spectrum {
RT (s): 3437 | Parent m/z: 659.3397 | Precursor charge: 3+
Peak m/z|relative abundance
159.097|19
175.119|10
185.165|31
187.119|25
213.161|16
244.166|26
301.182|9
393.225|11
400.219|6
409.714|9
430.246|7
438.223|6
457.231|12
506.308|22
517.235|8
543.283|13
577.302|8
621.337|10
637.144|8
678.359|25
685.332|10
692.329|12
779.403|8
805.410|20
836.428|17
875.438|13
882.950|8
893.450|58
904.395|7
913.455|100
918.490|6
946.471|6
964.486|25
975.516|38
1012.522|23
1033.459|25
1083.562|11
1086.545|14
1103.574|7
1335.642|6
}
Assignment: RPGWTSLDVAGGTGDIAFR 99%
Molecular formula: C87H134N26O27
Calculated monoisotopic mass: 1974.9912 Da
Precursor error: +3.1 ppm
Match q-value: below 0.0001
Organism: Brucella abortus
What each peak is: 175.119 -> y1; 393.225 -> y3; 409.714 -> y8-18^2; 438.223 -> y9-18^2; 457.231 -> b8^2; 506.308 -> y4; 621.337 -> y5; 678.359 -> y6; 779.403 -> y7; 836.428 -> y8; 875.438 -> y9-18; 893.450 -> y9; 913.455 -> b8; 946.471 -> y10-18; 964.486 -> y10; 1012.522 -> b9; 1083.562 -> b10
Likely interfering peptide: ITQGLLDEFGPK (2+), giving 244.166 -> y2; 400.219 -> b4; 577.302 -> y5; 692.329 -> y6; 805.410 -> y7; 918.490 -> y8; 975.516 -> y9; 1103.574 -> y10

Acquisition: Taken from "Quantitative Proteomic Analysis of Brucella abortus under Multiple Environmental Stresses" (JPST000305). The sample comes from Brucella abortus. Sample details: strain: 104-M; material: cells. Protein cleavage by trypsin. Source instrument: Q Exactive.